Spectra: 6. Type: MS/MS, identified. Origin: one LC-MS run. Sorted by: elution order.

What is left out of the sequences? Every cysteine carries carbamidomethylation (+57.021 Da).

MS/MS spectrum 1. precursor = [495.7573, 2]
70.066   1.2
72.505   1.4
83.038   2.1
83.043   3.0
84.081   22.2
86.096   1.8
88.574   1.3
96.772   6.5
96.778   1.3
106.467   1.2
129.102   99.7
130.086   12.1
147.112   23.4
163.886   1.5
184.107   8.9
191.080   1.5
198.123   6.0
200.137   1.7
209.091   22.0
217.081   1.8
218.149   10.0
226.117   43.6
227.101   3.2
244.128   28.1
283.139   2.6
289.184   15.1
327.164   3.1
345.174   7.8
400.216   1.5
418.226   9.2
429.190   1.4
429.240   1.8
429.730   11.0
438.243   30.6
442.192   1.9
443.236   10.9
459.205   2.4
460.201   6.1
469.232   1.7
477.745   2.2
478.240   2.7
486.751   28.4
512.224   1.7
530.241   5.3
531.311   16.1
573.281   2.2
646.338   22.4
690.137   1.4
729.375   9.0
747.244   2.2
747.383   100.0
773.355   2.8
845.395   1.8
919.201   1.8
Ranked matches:
- DKTDIEAAK 0.99
Modifications: none
Backbone bonds with an ion: 8 of 8
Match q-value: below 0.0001
Measured neutral mass: 989.500 Da
Order taken from the database: none
Peak identities:
  84.081 K-NH3 immonium
  86.096 L/I immonium
  129.102 y1-H2O
  130.086 y1-NH3
  147.112 y1
  200.137 y2-H2O
  217.081 internal-TD
  218.149 y2
  226.117 b2-H2O
  227.101 b2-NH3
  244.128 b2
  289.184 y3
  327.164 b3-H2O
  345.174 b3
  400.216 y4-H2O
  418.226 y4
  429.240 y8-H2O++
  429.730 y8-NH3++
  438.243 y8++
  442.192 b4-H2O
  459.205 internal-TDIE
  460.201 b4
  486.751 prec-H2O++
  531.311 y5
  573.281 b5
  646.338 y6
  729.375 y7-H2O
  747.383 y7
  773.355 b7

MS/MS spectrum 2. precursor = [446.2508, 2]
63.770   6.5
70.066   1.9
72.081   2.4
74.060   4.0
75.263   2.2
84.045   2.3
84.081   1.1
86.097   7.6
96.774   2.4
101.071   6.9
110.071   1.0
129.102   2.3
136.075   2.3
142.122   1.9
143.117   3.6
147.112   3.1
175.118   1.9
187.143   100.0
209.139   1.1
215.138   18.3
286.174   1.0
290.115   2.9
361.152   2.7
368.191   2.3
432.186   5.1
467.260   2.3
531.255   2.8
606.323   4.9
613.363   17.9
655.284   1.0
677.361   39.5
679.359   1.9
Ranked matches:
- TIAAM[Oxidation]AAVK 0.90
Modifications: oxidation on M5
Backbone bonds with an ion: 3 of 8
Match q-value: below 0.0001
Measured neutral mass: 890.487 Da
Order taken from the database: T1-I2, A4-V8
Peak identities:
  72.081 V immonium
  74.060 a1
  84.081 K-NH3 immonium
  86.097 L/I immonium
  129.102 y1-H2O
  147.112 y1
  187.143 a2
  215.138 b2
  286.174 b3
  290.115 internal-AAM[Oxidation]
  361.152 internal-AAM[Oxidation]A
  606.323 y6
  613.363 y7-CH4SO
  677.361 y7

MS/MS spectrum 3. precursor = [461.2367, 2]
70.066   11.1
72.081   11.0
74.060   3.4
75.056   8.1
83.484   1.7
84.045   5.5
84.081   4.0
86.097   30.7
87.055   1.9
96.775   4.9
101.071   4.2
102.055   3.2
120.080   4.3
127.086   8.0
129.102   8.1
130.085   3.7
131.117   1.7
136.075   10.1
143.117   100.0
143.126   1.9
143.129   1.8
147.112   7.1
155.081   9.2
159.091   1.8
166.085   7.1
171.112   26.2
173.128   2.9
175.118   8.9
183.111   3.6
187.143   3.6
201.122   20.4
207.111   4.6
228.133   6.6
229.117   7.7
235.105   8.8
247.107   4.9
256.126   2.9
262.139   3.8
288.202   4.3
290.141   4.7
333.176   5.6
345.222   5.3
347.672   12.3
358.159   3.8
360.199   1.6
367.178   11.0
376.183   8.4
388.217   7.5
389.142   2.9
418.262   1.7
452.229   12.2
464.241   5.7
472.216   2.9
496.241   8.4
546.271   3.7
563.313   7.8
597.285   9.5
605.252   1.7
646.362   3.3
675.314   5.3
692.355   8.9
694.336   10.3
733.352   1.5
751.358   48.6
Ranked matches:
- GIGPTYADK 0.99
Modifications: none
Backbone bonds with an ion: 7 of 8
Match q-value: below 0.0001
Measured neutral mass: 920.459 Da
Order taken from the database: G1-I2
Peak identities:
  70.066 P immonium
  74.060 T immonium
  84.081 K-NH3 immonium
  86.097 L/I immonium
  127.086 internal-GP-CO
  129.102 y1-H2O
  130.085 y1-NH3
  136.075 Y immonium
  143.117 a2
  147.112 y1
  155.081 internal-GP
  171.112 b2
  207.111 internal-YA-CO
  228.133 b3
  235.105 internal-YA
  256.126 internal-GPT
  262.139 y2
  290.141 y5-H2O++
  333.176 y3
  347.672 y6++
  367.178 y7-H2O++
  376.183 y7++
  452.229 prec-H2O++
  496.241 y4
  597.285 y5
  694.336 y6
  733.352 y7-H2O
  751.358 y7

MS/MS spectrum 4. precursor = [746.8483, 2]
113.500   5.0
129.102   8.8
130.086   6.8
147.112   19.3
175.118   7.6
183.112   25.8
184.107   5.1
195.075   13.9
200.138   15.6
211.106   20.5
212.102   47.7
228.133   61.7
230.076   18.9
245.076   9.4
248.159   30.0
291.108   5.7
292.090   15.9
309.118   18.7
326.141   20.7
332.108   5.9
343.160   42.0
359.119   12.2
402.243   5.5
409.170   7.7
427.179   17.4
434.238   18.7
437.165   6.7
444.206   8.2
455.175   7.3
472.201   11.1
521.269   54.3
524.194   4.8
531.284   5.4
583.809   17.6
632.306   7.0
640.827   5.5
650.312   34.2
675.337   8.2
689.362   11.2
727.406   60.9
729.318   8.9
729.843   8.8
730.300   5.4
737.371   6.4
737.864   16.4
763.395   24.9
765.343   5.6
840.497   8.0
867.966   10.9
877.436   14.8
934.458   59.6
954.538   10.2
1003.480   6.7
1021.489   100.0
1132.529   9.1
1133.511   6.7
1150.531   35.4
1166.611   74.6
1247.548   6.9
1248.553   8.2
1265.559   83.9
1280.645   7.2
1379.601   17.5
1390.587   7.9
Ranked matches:
- LNDESGNLESWTK 0.99
Modifications: none
Backbone bonds with an ion: 12 of 12
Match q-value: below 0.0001
Measured neutral mass: 1491.682 Da
Order taken from the database: none
Peak identities:
  129.102 y1-H2O
  130.086 y1-NH3
  147.112 y1
  200.138 a2
  211.106 b2-NH3
  228.133 b2
  230.076 internal-ND
  245.076 internal-DE
  248.159 y2
  332.108 internal-DES
  343.160 b3
  359.119 internal-NDE
  434.238 y3
  444.206 a4
  455.175 b4-NH3
  472.201 b4
  521.269 y4
  632.306 y5-H2O
  650.312 y5
  730.300 b7
  763.395 y6
  877.436 y7
  934.458 y8
  1003.480 y9-H2O
  1021.489 y9
  1132.529 y10-H2O
  1133.511 y10-NH3
  1150.531 y10
  1247.548 y11-H2O
  1248.553 y11-H2O iso1
  1265.559 y11
  1379.601 y12

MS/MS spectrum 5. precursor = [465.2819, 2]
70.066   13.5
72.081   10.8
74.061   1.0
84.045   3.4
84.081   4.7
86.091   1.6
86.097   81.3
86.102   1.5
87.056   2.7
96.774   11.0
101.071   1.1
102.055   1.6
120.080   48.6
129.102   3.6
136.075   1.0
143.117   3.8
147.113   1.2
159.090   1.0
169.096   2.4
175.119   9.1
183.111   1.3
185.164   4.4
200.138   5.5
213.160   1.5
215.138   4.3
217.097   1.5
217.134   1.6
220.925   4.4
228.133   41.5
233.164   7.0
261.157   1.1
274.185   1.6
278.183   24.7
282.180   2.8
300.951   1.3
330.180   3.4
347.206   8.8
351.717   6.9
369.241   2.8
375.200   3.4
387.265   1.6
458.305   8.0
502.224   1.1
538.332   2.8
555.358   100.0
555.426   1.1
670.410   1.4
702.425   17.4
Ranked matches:
- GGLFPALVR 0.99
Modifications: none
Backbone bonds with an ion: 6 of 8
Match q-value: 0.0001
Measured neutral mass: 928.549 Da
Order taken from the database: G1-L3
Peak identities:
  70.066 P immonium
  72.081 V immonium
  86.097 L/I immonium
  87.056 a2
  120.080 F immonium
  169.096 internal-PA
  175.119 y1
  185.164 internal-LV-CO
  200.138 a3
  213.160 internal-LV
  228.133 b3
  233.164 internal-LF-CO
  261.157 internal-LF
  274.185 y2
  278.183 y5++
  282.180 internal-PAL
  347.206 a4
  351.717 y6++
  375.200 b4
  387.265 y3
  458.305 y4
  538.332 y5-NH3
  555.358 y5
  702.425 y6

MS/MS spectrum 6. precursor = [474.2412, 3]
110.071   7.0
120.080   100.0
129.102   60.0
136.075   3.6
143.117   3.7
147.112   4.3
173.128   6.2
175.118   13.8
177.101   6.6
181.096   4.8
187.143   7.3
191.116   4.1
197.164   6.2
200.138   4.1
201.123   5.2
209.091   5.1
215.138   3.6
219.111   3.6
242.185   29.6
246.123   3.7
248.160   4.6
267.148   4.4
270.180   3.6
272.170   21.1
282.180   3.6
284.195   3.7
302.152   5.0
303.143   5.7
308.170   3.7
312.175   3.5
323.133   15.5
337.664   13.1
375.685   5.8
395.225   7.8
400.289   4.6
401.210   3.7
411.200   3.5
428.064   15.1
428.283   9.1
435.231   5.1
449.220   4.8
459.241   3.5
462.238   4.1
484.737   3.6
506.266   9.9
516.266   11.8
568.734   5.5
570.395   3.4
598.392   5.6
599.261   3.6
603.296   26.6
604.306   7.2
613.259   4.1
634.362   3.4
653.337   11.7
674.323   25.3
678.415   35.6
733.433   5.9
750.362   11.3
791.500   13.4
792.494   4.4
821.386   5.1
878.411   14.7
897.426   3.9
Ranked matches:
- QPNLAFFSGFHR 0.99
Modifications: none
Backbone bonds with an ion: 8 of 11
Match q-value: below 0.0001
Measured neutral mass: 1419.702 Da
Order taken from the database: Q1-L4
Peak identities:
  110.071 H immonium
  120.080 F immonium
  175.118 y1
  209.091 b2-NH3
  302.152 y5++
  312.175 y2
  323.133 b3-NH3
  375.685 y6++
  435.231 b4-H2O
  449.220 y7++
  459.241 y3
  484.737 y8++
  506.266 b5-H2O
  516.266 y4
  603.296 y5
  653.337 b6-H2O
  750.362 y6
  897.426 y7

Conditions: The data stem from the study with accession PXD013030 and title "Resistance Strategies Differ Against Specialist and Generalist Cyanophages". Proteins extracted in 2% SDC with sonication, reduced, alkylated and digested twice with trypsin, desalted on C18 tips; label-free reverse-phase nanoLC (180 min gradient) on a Q Exactive Plus, positive mode, top-10 HCD. The sample: organism: Synechococcus; treatment: cyanophage infection. Digestion of the proteins employed trypsin. The method of fragmentation was HCD.